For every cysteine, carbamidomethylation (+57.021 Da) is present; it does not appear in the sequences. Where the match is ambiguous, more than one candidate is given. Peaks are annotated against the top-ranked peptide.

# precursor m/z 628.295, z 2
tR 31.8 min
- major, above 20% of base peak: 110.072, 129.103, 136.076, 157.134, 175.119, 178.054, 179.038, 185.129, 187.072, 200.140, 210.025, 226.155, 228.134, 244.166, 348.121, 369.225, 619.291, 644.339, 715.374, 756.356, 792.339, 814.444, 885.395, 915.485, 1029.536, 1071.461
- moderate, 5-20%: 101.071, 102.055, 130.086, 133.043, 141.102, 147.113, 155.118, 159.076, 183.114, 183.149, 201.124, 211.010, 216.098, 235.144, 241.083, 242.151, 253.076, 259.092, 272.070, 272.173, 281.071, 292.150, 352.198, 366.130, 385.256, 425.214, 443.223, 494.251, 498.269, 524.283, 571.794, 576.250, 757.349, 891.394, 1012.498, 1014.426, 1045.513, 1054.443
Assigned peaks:
y1+: 175.12
y2+: 272.17
y3+: 369.23
y4+: 498.27
y6+: 756.36
y7+: 885.40
y9+: 1071.46
b2+: 185.13
b3+: 242.15
y3-NH3+: 352.20
y9-NH3+: 1054.44
a2+: 157.13
parent-H2O++: 619.29
E immonium: 102.06
Leading candidate: ALGEEEEEPPR
Confidence in the match: high
Elemental formula: C52H82N14O22 | Theoretical neutral mass: 1254.5728 Da | Intensity explained: 29% | From protein: Zinc finger protein 428 (ZNF428, Q96B54) | Protein positions: 130-140 | Taxon: Homo sapiens

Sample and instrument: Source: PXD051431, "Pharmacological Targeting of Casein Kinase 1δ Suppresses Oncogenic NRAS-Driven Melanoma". Sample source (organism): Homo sapiens. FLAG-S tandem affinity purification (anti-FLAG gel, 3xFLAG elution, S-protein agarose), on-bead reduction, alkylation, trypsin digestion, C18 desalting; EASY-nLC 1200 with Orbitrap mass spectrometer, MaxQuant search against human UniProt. The sample: strain: SK-MEL-103; material: cells; treatment: bait: empty vector (FLAG-S); extract: tandem affinity purification (anti-FLAG then S-protein). Digestion was done with trypsin. Precursors were fragmented using HCD; instrument: Q Exactive.